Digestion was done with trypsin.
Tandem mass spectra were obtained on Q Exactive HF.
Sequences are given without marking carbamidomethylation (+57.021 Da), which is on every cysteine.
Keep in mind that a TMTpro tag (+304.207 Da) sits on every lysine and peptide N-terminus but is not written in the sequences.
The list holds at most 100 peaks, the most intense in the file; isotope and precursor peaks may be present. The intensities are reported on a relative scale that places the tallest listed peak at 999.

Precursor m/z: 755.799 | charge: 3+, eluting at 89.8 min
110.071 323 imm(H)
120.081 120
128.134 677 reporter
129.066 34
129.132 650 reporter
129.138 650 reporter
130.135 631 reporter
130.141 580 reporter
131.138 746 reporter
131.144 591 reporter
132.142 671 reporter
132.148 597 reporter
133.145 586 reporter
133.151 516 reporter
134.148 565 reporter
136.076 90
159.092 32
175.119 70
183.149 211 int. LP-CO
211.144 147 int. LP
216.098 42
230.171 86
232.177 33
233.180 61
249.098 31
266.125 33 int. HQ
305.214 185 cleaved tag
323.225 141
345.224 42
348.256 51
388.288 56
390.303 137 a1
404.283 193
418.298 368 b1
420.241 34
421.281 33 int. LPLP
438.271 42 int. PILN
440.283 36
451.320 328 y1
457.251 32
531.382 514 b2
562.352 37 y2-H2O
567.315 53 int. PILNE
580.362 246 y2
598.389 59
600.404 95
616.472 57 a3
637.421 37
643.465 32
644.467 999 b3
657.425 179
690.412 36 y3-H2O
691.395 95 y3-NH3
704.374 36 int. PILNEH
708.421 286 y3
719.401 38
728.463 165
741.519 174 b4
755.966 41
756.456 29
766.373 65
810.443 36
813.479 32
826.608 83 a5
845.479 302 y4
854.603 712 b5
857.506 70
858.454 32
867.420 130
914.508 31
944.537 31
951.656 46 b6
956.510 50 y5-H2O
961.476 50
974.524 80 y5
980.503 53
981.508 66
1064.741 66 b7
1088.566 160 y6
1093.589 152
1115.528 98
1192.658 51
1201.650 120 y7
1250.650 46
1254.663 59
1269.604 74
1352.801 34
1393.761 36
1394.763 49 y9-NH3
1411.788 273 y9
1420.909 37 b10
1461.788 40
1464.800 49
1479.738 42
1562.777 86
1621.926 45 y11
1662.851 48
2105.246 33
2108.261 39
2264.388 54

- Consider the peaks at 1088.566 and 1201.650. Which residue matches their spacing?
  Observed 113.084, residue mass 113.084, matched to leucine or isoleucine (L/I).

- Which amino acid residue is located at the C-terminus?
  K, lysine.

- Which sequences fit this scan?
  ILLPLPILNEHQEK
Est. probability: 0.99
Alternative assignments: nothing close
Another precursor seems to contribute: VPVGAESQVLLTYEEVAR [z=3] - y1 175.119, y3 345.224, b3 600.404, b4 657.425, b5 728.463, y6 766.373, b6 857.506, y7 867.420, b7 944.537, y8 980.503, y9 1093.589, y10 1192.658